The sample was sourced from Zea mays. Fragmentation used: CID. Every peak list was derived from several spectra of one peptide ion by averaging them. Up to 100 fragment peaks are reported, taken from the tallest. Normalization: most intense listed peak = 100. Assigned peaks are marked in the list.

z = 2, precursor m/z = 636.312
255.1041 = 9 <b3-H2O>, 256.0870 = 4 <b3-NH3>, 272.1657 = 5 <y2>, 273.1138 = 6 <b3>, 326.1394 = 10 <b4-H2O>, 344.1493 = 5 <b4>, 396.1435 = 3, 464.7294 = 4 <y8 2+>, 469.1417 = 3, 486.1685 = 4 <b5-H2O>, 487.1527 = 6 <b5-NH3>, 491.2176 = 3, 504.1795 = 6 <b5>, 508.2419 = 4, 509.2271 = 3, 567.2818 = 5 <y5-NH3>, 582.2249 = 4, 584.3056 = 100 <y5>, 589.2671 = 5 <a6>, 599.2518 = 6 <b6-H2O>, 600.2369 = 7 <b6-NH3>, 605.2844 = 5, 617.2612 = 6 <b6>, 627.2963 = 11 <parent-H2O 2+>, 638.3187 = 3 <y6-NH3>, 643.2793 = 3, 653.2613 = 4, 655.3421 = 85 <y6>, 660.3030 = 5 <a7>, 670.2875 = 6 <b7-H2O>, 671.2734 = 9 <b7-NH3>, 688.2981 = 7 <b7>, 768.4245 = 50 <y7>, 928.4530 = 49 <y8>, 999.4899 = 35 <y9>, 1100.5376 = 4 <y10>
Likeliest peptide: NGTAC[Carbamidomethyl]LAPTNPR
How sure: 0.99
Cleavages seen: 7 of 11 | Residues the ladder does not order: N1-G2, P8-N10, P11-R12